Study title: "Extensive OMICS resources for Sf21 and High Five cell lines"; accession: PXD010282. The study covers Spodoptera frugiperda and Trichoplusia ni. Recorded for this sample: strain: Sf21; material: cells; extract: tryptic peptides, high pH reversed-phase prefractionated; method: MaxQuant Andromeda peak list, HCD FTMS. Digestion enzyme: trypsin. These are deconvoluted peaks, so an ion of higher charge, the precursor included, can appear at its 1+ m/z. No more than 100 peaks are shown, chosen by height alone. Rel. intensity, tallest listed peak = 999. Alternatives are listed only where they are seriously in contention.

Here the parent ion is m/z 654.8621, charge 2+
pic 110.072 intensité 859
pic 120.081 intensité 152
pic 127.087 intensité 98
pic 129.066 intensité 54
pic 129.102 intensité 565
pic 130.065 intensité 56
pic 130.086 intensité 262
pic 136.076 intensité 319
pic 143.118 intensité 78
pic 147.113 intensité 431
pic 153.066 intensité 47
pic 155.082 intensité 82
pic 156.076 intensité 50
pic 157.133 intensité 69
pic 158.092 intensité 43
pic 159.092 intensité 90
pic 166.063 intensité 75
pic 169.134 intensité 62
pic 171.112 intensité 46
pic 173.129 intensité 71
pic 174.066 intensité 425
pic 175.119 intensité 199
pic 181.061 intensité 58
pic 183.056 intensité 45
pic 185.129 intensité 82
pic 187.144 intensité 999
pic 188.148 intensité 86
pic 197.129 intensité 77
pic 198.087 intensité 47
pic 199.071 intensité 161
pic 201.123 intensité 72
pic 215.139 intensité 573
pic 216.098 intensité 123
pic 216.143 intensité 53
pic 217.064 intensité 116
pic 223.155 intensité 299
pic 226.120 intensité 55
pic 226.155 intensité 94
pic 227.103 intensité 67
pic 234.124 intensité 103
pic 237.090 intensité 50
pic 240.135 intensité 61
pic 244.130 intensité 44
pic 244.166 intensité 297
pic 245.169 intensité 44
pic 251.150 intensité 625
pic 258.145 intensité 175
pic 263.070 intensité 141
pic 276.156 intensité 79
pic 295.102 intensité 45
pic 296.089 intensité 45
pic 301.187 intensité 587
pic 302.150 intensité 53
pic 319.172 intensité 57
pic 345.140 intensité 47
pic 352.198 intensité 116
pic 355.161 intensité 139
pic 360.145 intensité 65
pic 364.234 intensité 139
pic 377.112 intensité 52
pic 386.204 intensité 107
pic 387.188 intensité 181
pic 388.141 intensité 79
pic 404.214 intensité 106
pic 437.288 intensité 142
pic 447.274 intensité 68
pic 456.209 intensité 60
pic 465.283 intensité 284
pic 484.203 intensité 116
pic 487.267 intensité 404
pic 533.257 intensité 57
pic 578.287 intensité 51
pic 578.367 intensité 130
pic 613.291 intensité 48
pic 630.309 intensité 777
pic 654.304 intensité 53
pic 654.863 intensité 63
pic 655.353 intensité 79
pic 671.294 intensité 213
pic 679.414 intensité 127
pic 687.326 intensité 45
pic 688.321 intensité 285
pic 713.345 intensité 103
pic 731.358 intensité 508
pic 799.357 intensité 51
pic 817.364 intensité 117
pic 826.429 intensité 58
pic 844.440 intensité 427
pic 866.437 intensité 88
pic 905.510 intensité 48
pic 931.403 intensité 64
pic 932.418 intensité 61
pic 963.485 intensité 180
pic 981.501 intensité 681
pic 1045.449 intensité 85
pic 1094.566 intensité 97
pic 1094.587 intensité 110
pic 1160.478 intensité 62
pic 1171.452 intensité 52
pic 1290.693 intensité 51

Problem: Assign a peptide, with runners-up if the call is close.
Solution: TILHLTPEQEK (99%)

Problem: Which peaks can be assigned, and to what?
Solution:
mz,ion
187.144,a2
110.072,imm. H
630.309,y5
981.501,y8
251.150,int(LH)
215.139,b2
129.102,y1-H2O
731.358,y6
147.113,y1
844.440,y7
223.155,int(LH-CO)
465.283,b4
130.086,y1-NH3
387.188,y3-NH3
963.485,y8-H2O
258.145,y2-H2O
437.288,a4
364.234,int(ILH)
355.161,int(PEQ)
578.367,b5
679.414,b6
352.198,int(HLT)
484.203,int(PEQE)
1094.587,y9
386.204,y3-H2O
404.214,y3
713.345,y6-H2O
188.148,a2 iso1
276.156,y2
197.129,b2-H2O
447.274,b4-H2O
227.103,int(PE)
654.863,precursor(2+)
456.209,int(TPEQ)
826.429,y7-H2O
533.257,y4
216.143,b2 iso1
905.510,b8